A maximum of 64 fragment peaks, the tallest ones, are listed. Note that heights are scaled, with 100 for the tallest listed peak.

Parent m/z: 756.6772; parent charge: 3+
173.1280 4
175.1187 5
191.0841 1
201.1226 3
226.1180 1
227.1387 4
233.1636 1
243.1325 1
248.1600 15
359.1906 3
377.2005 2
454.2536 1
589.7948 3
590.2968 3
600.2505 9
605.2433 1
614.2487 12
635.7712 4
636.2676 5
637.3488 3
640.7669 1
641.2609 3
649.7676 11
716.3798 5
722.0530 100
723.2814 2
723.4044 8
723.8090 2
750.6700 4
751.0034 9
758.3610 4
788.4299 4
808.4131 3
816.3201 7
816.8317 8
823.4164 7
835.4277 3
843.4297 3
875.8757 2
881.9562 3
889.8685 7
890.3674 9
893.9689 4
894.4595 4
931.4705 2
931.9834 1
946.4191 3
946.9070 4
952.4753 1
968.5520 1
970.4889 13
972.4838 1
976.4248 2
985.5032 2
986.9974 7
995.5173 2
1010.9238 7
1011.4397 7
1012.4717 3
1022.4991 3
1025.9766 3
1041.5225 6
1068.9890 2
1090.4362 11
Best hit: MSGNGREWGDHAFGEFLETK
Match probability: 0.90
Theoretical neutral mass: 2267.0066 Da
Share of listed intensity explained: 36%
Bond coverage: 9 of 19
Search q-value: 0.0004
From protein: Aldehyde dehydrogenase (CCNA_00424, A0A0H3C6U9)
Protein positions: 448-467
Taxon: Caulobacter vibrioides
Annotation: 191.0841 a2, 248.1600 y2, 359.1906 y3-H2O, 377.2005 y3, 589.7948 y10(2+), 590.2968 y10(2+) M+1, 605.2433 b11-H2O(2+), 614.2487 b11(2+), 637.3488 y5, 640.7669 b12-H2O(2+), 641.2609 b12-NH3(2+), 649.7676 b12(2+), 750.6700 precursor-H2O(3+), 751.0034 precursor-NH3(3+), 823.4164 y7, 889.8685 b16(2+), 890.3674 b16(2+) M+1, 946.4191 b17(2+), 952.4753 y8-H2O, 970.4889 y8, 1010.9238 b18(2+), 1041.5225 y9, 1068.9890 y19(2+), 1090.4362 b10

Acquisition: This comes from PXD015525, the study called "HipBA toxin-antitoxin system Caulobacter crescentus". Sample from Caulobacter vibrioides NA1000. Sample conditions: strain: NA1000; material: cells; genotype: wild type; time: exponential phase; medium: PYE; extract: SCX fraction, IMAC phosphopeptide enrichment. Proteins were cut into peptides with trypsin. MS instrument: Q Exactive | fragmentation: HCD.